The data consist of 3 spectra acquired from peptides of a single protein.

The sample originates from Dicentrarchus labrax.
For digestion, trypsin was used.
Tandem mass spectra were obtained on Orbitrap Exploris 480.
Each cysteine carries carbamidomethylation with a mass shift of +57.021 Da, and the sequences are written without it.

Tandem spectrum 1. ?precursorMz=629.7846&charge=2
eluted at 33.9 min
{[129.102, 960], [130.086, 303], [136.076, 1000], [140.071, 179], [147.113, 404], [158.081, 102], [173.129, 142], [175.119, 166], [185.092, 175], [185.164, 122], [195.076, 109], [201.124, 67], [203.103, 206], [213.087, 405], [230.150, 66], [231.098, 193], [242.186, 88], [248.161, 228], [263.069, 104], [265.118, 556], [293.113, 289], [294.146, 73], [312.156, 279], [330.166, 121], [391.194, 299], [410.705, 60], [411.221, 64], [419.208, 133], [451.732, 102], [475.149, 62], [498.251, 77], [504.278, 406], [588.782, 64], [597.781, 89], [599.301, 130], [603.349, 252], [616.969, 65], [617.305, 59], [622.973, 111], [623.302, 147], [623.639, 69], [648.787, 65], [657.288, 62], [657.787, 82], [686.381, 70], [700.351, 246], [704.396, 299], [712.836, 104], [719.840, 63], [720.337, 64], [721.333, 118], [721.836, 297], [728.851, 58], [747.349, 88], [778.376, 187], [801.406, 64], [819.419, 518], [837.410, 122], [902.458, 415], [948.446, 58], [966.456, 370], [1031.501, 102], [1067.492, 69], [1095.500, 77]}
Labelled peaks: 136.076: imm Y | 175.119: y1 | 265.118: a2 | 293.113: b2 | 391.194: y3 | 504.278: y4 | 597.781: p-CH4SO(2+) | 603.349: y5 | 686.381: y6-H2O | 704.396: y6 | 801.406: y7-H2O | 819.419: y7 | 902.458: y8-CH4SO | 948.446: y8-H2O | 966.456: y8 | 1031.501: y9-CH4SO | 1095.500: y9
Potential peptides:
1. YEM[+15.9949]DTVLSER - 0.99
Likely also present: ETVIKDMTEHTTSYTK/3 at m/z 628.64, with 147.113: y1 | 231.098: b2 | 248.161: y2 | 330.166: b3 | 411.221: y3 | 599.301: y5 | 700.351: y6 | 837.410: y7

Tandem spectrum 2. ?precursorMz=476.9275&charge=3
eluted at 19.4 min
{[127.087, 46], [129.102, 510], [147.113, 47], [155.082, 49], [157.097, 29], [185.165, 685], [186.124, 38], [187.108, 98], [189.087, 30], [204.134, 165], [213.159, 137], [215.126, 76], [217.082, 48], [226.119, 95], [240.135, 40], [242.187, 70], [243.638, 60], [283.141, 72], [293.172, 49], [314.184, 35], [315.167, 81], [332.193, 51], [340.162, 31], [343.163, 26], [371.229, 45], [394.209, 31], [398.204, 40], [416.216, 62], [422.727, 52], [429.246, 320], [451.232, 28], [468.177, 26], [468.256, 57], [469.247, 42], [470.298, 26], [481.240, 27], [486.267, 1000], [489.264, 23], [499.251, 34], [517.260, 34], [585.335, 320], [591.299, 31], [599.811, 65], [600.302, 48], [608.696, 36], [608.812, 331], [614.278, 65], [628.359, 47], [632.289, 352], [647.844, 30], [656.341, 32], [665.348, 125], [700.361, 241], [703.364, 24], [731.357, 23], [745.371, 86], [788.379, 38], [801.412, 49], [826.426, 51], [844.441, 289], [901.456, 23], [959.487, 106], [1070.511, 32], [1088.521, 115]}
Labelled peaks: 127.087: internal GP-CO | 129.102: y1-H2O | 147.113: y1 | 155.082: internal GP | 157.097: internal VG | 185.165: a2 | 186.124: y2-H2O | 187.108: y2-NH3 | 189.087: internal TD-CO | 204.134: y2 | 213.159: b2 | 215.126: y4(2+) | 217.082: internal TD | 226.119: internal PQ | 242.187: internal IK | 243.638: y5(2+) | 283.141: internal GPQ | 293.172: y6(2+) | 314.184: y3-H2O | 315.167: y3-NH3 | 332.193: y3 | 340.162: internal GPQG | 371.229: internal IKE | 416.216: internal KEGT | 422.727: b8(2+) | 429.246: y4 | 470.298: b4 | 486.267: y5 | 585.335: y6 | 599.811: y12-H2O(2+) | 600.302: y12-NH3(2+) | 608.812: y12(2+) | 628.359: b6 | 665.348: y13(2+) | 700.361: y7 | 801.412: y8 | 826.426: b8-H2O | 844.441: b8 | 959.487: y10 | 1070.511: y11-H2O | 1088.521: y11
Potential peptides:
1. VIKEGTTDVGPQGK - 0.99

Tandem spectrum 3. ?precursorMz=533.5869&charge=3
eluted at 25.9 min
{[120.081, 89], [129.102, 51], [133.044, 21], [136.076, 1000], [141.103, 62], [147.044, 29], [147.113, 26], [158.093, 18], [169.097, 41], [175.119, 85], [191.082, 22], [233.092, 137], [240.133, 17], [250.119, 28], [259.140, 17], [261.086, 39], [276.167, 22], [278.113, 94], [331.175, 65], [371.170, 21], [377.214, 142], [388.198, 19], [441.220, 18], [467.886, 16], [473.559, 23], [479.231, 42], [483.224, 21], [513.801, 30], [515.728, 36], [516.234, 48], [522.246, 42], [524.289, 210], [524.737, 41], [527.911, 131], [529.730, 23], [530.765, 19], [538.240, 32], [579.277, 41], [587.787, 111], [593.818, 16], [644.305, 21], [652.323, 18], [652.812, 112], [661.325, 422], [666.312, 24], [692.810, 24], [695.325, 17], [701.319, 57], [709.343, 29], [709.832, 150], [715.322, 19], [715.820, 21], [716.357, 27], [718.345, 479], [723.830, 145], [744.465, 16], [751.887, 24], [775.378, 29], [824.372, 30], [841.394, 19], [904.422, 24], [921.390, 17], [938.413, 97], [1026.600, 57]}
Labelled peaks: 120.081: imm F | 136.076: imm Y | 158.093: y1-NH3 | 175.119: y1 | 250.119: a2 | 259.140: y2-NH3 | 261.086: b2-NH3 | 276.167: y2 | 278.113: b2 | 331.175: y5(2+) | 377.214: y3 | 388.198: y6(2+) | 441.220: y10(3+) | 479.231: y11(3+) | 524.289: y4 | 527.911: p-NH3(3+) | 529.730: b8-NH3(2+) | 530.765: y8(2+) | 538.240: b8(2+) | 579.277: y9-NH3(2+) | 587.787: y9(2+) | 652.323: y10-H2O(2+) | 652.812: y10-NH3(2+) | 661.325: y10(2+) | 695.325: b5 | 709.343: y11-H2O(2+) | 709.832: y11-NH3(2+) | 718.345: y11(2+) | 775.378: y6 | 824.372: b6 | 904.422: y7 | 921.390: b7-NH3 | 938.413: b7
Potential peptides:
1. YNFNRENHFTTR - 0.99

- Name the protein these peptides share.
  NTR domain-containing protein (A0A8C4F0G1).

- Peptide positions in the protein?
  YNFNRENHFTTR (110-121), YEMDTVLSER (231-240), VIKEGTTDVGPQGK (370-383).

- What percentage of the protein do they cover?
  8% of the sequence (36 out of 425 residues).